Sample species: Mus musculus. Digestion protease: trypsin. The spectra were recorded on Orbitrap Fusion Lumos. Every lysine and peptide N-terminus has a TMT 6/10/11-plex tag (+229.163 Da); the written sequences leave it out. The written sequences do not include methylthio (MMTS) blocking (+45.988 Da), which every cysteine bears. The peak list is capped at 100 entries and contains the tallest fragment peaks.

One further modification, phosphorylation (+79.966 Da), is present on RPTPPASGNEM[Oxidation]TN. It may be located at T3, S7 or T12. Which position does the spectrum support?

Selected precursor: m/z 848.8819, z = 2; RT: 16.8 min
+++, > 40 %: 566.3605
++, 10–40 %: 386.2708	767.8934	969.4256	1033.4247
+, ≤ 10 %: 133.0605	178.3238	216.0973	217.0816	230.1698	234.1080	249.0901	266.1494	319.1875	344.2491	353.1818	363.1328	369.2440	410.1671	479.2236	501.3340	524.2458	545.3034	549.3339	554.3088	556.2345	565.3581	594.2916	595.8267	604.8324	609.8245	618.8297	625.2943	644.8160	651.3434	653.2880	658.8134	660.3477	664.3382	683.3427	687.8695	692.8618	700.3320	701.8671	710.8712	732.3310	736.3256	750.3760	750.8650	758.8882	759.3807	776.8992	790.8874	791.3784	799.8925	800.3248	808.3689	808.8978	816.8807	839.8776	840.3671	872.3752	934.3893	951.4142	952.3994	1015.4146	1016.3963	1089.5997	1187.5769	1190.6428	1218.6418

Looking at b3 at 664.3382 and y10 at 1033.4247, the match is with T3, not with S7. The evidence from y2 at 234.1080, b10++ at 658.8134 and y10 at 1033.4247 fits T3 and not T12. T3 carries the modification: RPT[Phospho]PPASGNEM[Oxidation]TN.

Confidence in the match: 0.99
Peak annotations: y1 = 133.0605; y2 = 234.1080; y10 = 1033.4247; b1 = 386.2708; b3 = 664.3382; b9 = 1187.5769; b9++ = 594.2916; b10++ = 658.8134; b11++ = 732.3310; y2-H2O = 216.0973; y2-NH3 = 217.0816; y3-H2O = 363.1328; y9-CH4SO = 872.3752; y10-CH4SO = 969.4256; y10-H2O = 1015.4146; y10-NH3 = 1016.3963; b3-H3PO4 = 566.3605; b9-H3PO4 = 1089.5997; b9-H3PO4++ = 545.3034; b10-H3PO4 = 1218.6418; b10-H3PO4++ = 609.8245; b11-H3PO4++ = 683.3427; parent-H3PO4++ = 799.8925; parent-CH4SO++ = 816.8807; parent-H2O++ = 839.8776; parent-NH3++ = 840.3671; internal M[Oxidation]T = 249.0901; internal PPA = 266.1494; internal PPAS = 353.1818; internal PPASGN = 524.2458; internal PASGNE = 556.2345; whole tag = 230.1698